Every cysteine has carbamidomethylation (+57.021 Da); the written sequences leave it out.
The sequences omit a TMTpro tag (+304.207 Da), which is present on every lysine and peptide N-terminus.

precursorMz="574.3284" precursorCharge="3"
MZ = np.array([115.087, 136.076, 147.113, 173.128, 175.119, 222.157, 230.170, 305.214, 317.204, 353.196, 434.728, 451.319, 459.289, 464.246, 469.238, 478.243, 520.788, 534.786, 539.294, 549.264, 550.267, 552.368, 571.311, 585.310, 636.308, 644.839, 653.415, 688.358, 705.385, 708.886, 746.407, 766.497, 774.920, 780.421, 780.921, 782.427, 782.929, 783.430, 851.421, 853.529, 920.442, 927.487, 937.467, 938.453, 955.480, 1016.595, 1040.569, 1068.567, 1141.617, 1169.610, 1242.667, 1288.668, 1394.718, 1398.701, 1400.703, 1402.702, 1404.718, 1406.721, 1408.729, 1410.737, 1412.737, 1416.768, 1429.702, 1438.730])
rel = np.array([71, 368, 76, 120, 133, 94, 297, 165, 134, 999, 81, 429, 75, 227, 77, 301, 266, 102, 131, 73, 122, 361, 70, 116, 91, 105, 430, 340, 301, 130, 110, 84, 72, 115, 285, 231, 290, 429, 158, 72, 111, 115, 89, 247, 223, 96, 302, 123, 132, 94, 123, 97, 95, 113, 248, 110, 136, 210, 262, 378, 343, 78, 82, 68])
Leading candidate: REDYSITTK
P(correct): 99%
Monoisotopic mass: 1719.9652 Da
Intensity explained: 48%
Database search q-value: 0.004
From protein: Probable ATP-dependent RNA helicase DDX23 (Ddx23, D3Z0M9)
Position in protein: 373-381
Precursor neutral mass: 1719.963 Da
Annotated peaks: 451.319: y1 +K; 552.368: y2 +T; 653.415: y3 +T; 766.497: y4 +I; 853.529: y5 +S; 1016.595: y6 +Y; 705.385: b3 +RED; 353.196: b3(2+); 434.728: b4(2+) +Y; 955.480: b5 +S; 478.243: b5(2+); 1068.567: b6 +I; 534.786: b6(2+); 1169.610: b7 +T; 585.310: b7(2+); 688.358: b3-NH3; 851.421: b4-NH3; 937.467: b5-H2O; 938.453: b5-NH3; 469.238: b5-H2O(2+); 927.487: a5; 1040.569: a6; 1141.617: a7; 136.076: immonium Y; 305.214: cleaved tag

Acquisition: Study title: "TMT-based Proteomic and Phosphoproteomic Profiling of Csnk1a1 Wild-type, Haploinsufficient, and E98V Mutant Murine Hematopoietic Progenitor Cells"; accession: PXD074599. The sample was prepared from Mus musculus. Sample details: material: hematopoietic progenitor cells; extract: total proteome; mixed genotypes: Csnk1a1 wild type, heterozygous floxed, haploinsufficient, E98V mutant; fraction: 28. Proteins were subjected to digestion with trypsin. Instrument: Orbitrap Exploris 480, HCD.